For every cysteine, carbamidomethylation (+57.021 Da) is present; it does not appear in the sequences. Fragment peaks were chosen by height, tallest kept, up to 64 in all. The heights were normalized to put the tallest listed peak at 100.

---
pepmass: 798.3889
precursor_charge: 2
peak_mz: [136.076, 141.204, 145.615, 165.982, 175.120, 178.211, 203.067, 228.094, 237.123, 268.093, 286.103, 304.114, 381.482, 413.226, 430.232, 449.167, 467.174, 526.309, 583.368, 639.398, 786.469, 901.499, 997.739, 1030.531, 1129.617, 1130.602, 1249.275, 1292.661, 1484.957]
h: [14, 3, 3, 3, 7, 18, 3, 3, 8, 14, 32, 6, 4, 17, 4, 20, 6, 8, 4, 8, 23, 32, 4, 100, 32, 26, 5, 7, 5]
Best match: DSTYVEDFLLTHR (0.99)
Molecular formula: C71H106N18O24 | Mass error: +0.3 ppm | Share of listed intensity explained: 75% | Bond coverage: 10 of 12 | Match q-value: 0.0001 | Residues whose order the peaks leave open: D1-S2, T11-H12
Peak annotations:
mz,ion
136.076,Y immonium
175.120,y1
203.067,b2
286.103,b3-18
304.114,b3
413.226,y3
449.167,b4-18
467.174,b4
526.309,y4
639.398,y5
786.469,y6
901.499,y7
1030.531,y8
1129.617,y9
1292.661,y10

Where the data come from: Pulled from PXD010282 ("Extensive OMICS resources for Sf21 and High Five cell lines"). Species in the dataset: Spodoptera frugiperda and Trichoplusia ni. The peptides come from proteins digested with trypsin. Processing: isotope clusters collapsed and converted to charge 1; other peaks left as measured.